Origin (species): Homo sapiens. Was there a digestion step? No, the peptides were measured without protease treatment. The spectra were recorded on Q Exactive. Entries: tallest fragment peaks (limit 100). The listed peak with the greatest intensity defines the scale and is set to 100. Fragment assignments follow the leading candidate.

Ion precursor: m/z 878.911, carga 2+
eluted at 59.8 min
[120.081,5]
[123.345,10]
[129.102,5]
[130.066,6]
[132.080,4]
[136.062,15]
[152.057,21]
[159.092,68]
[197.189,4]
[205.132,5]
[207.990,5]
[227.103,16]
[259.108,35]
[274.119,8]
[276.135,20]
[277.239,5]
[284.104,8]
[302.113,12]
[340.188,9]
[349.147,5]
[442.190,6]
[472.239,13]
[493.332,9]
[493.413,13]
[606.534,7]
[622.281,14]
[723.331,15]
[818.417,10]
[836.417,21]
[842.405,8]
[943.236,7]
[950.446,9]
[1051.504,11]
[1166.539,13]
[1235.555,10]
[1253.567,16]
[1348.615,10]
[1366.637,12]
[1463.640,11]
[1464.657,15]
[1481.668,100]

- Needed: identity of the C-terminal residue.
  Alanine (A).

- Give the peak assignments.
  276.135 = y2 +WA; 622.281 = b5; 723.331 = b6 +T; 836.417 = b7 +L; 950.446 = b8 +N; 1051.504 = b9 +T; 1166.539 = b10 +D; 1253.567 = b11 +S; 1366.637 = b12 +L; 1481.668 = b13 +D; 227.103 = b2-NH3; 442.190 = b4-NH3; 818.417 = b7-H2O; 1235.555 = b11-H2O; 1348.615 = b12-H2O; 1463.640 = b13-H2O; 1464.657 = b13-NH3; 274.119 = internal-DW-CO; 302.113 = internal-DW; 159.092 = W immonium

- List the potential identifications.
  KDTNYTLNTDSLDWA
Assignment confidence: 99%

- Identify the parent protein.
  Complement component 1 Q subcomponent-binding protein, mitochondrial (C1QBP, Q07021), residues 220 to 234.

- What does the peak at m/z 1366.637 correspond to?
  Identity of m/z 1366.637: b12 - the first 12 residues (KDTNYTLNTDSL), charge 1+.